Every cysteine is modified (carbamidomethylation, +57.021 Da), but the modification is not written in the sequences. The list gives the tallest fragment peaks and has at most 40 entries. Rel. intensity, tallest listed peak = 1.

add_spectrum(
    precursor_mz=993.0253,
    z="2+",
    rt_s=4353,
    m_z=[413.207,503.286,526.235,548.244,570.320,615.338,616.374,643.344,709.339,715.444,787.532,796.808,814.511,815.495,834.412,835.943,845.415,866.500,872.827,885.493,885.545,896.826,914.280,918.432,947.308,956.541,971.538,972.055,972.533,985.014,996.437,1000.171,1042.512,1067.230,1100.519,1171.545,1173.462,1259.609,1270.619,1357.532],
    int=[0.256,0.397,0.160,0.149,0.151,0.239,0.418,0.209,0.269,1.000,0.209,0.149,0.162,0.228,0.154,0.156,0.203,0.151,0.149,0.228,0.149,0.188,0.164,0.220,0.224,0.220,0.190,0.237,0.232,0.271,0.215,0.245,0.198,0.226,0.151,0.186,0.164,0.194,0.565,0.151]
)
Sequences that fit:
1. TQK[+43.0058]EIEQEAAVVLSQLR | 35%
Neutral mass: 1984.036 Da
Interpreted peaks:
503.286,y4
616.374,y5
715.444,y6
814.511,y7
885.545,y8
643.344,b5
1100.519,b9
1171.545,b10
1270.619,b11

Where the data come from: The sample: organism: Macaca fascicularis; material: sperm. Digestion: trypsin. The instrument was timsTOF Pro.